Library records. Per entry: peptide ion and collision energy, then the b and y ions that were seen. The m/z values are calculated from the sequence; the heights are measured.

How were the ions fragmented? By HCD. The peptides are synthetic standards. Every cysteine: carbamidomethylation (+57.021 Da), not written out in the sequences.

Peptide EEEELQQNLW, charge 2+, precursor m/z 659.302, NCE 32
205.097 100 y1
259.092 44 b2
318.181 20 y2
388.135 15 b3
517.178 14 b4
630.262 17 b5
758.320 16 b6
886.379 13 b7
1000.422 11 b8
1113.506 14 b9

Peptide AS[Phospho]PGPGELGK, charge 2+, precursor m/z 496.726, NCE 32
147.113 11 y1
204.134 17 y2
239.043 16 b2
300.671 19 y6^2
317.218 15 y3
377.708 33 y8^2
446.261 2 y4
503.282 7 y5
600.335 54 y6
657.357 100 y7
754.409 34 y8

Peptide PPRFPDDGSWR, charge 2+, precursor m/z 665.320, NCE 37
175.119 80 y1
195.113 11 b2
351.214 13 b3
361.198 5 y2
485.225 7 b9^2
498.282 8 b4
505.252 100 y4
568.268 15 y9^2
616.794 23 y10^2
620.279 50 y5
710.362 35 b6
735.306 8 y6
825.389 47 b7
832.358 34 y7
979.427 35 y8

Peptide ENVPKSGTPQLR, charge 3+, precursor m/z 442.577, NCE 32
175.119 13 y1
244.093 19 b2
257.161 48 y4^2
288.203 15 y2
343.161 2 b3
416.262 30 y3
443.759 14 y8^2
492.285 31 y9^2
513.314 100 y4
541.819 3 y10^2
614.362 3 y5
671.383 13 y6
758.416 58 y7
886.510 8 y8
983.563 4 y9

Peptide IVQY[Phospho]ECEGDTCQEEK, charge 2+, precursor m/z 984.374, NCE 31
147.113 13 y1
213.160 30 b2
276.155 14 y2
341.218 34 b3
405.198 14 y3
533.257 17 y4
584.248 24 b4
628.232 3 y10^2
693.287 30 y5
713.291 10 b5
794.335 54 y6
873.321 3 b6
878.297 21 y13^2
909.362 24 y7
927.832 4 y14^2
966.383 100 y8
1002.364 3 b7
1095.426 38 y9
1255.457 62 y10
1384.499 46 y11
1627.529 30 y12

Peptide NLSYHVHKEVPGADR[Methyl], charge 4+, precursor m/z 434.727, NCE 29
188.103 1 y3^2
189.135 17 y1
228.134 6 b2
265.140 76 y5^2
304.162 12 y2
375.199 17 y3
420.227 7 y11^3
426.212 4 b7^2
432.220 72 y4
443.243 3 y8^2
474.581 4 y12^3
503.592 15 y13^3
511.773 10 y9^2
529.273 100 y5
541.286 1 y14^3
561.307 5 y10^2
628.341 11 y6
629.836 8 y11^2
711.368 1 y12^2
754.884 3 y13^2
757.384 8 y7
885.479 4 y8
1022.538 3 y9

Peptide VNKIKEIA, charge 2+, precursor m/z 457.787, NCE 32
203.139 40 y2
214.119 61 b2
332.182 6 y3
342.214 25 b3
351.231 25 y6^2
356.721 27 b6^2
408.253 100 y7^2
413.263 25 b7^2
455.298 42 b4
460.277 91 y4
573.361 71 y5
583.393 4 b5
701.456 92 y6
712.435 49 b6
815.499 55 y7
825.519 5 b7

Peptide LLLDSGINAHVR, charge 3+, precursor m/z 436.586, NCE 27
175.119 19 y1
227.175 69 b2
274.187 15 y2
298.667 8 y5^2
340.259 2 b3
355.209 8 y6^2
383.720 25 y7^2
411.246 28 y3
427.236 86 y8^2
482.283 27 y4
484.749 74 y9^2
541.291 100 y10^2
596.326 97 y5
597.833 20 y11^2
599.340 1 b6
709.410 17 y6
766.432 33 y7
853.464 58 y8
968.491 50 y9
1081.575 2 y10

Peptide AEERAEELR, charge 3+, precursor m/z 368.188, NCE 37
175.119 100 y1
201.087 24 b2
288.203 72 y2
330.130 8 b3
387.217 33 y6^2
417.246 20 y3
451.738 31 y7^2
486.231 18 b4
516.259 19 y8^2
546.288 14 y4
617.325 35 y5

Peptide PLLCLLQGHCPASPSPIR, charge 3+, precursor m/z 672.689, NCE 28
175.119 9 y1
211.144 60 b2
324.228 16 b3
385.256 2 y3
412.735 9 y8^2
472.288 2 y4
484.259 11 b4
492.750 8 y9^2
516.787 13 b9^2
561.280 5 y10^2
569.341 32 y5
589.790 11 y11^2
596.802 29 b10^2
653.820 13 y12^2
656.373 16 y6
680.847 6 b12^2
710.362 19 y13^2
724.363 5 b13^2
727.410 7 y7
766.904 23 y14^2
824.462 97 y8
846.919 55 y15^2
903.461 100 y16^2
960.003 30 y17^2
984.493 25 y9
1032.566 6 b9
1121.552 5 y10
1178.573 11 y11
1192.597 2 b10
1306.632 2 y12

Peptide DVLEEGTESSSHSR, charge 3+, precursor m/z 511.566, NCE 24
215.103 30 b2
262.151 2 y2
328.187 6 b3
330.657 1 y6^2
399.210 1 y3
445.702 2 y8^2
457.229 2 b4
474.212 15 y9^2
486.242 2 y4
538.734 31 y10^2
573.274 2 y5
603.255 41 y11^2
659.797 100 y12^2
660.306 66 y6
789.349 4 y7
947.418 4 y9
1076.460 3 y10

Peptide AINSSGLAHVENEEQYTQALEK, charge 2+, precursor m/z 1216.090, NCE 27
147.113 16 y1
185.128 10 b2
276.155 39 y2
299.171 12 b3
386.203 9 b4
389.239 62 y3
460.277 83 y4
530.257 28 b6
588.335 37 y5
643.341 26 b7
689.383 53 y6
714.378 28 b8
790.371 17 b15^2
790.876 9 y13^2
851.437 98 b9
852.446 77 y7
859.405 30 y14^2
871.903 13 b16^2
894.924 19 y15^2
950.505 100 b10
979.976 26 y17^2
980.505 62 y8
986.456 22 b18^2
1021.974 71 b19^2
1023.492 17 y18^2
1067.008 23 y19^2
1078.516 22 b20^2
1079.548 56 b11
1109.547 23 y9
1124.030 60 y20^2
1143.038 21 b21^2
1180.572 7 y21^2
1193.591 25 b12
1238.590 16 y10
1322.634 24 b13
1352.633 37 y11
1451.676 29 b14
1481.675 79 y12
1579.735 32 b15
1580.744 78 y13
1717.803 71 y14
1742.798 28 b16
1788.840 44 y15
1843.846 14 b17
1971.904 17 b18

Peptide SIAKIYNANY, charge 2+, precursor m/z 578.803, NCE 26
182.081 81 y1
201.123 100 b2
272.160 15 b3
296.124 71 y2
367.161 10 y3
395.727 17 b7^2
400.255 11 b4
431.245 22 b8^2
481.204 11 y4
488.267 12 b9^2
513.340 33 b5
676.403 42 b6
757.352 3 y6
790.446 41 b7
861.483 87 b8
885.446 12 y7
956.484 80 y8
975.526 49 b9

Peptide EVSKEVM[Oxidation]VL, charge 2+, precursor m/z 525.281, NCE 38
132.102 100 y1
229.118 33 b2
231.170 69 y2
378.206 18 y3
444.245 51 b4
573.288 31 b5
672.356 38 b6
819.392 31 b7
821.444 31 y7